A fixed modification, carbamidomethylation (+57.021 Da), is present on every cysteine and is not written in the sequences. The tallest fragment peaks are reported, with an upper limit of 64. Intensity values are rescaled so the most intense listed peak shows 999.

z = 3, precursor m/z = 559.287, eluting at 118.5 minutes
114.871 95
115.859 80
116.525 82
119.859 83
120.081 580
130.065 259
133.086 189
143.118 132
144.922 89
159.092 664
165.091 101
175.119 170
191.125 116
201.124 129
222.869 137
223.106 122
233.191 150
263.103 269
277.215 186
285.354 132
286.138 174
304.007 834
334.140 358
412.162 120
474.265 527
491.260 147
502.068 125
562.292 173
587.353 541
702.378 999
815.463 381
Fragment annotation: 120.081 = immonium F, 159.092 = immonium W, 175.119 = y_1, 263.103 = b_2, 286.138 = int DAV, 334.140 = b_3, 474.265 = y_4, 587.353 = y_5, 702.378 = y_6, 815.463 = y_7
Peptide: FDAVQNWIDLGIER - confident
Elemental formula: C76H114N20O23
Calculated mass: 1674.8366 Da
Explained intensity: 57%
Cleavages seen: 7 of 13
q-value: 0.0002
Observed mass: 1674.839 Da
Order taken from the database: F1-D2, V4-W7, G11-E13

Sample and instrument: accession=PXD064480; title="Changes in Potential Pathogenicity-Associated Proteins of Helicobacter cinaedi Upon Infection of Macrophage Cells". The sample is from Helicobacter cinaedi CCUG 18818 = ATCC BAA-847. Sample details: strain: ATCC BAA-847. Enzyme used for proteolysis: trypsin. Measurements were performed with Q Exactive HF as the instrument.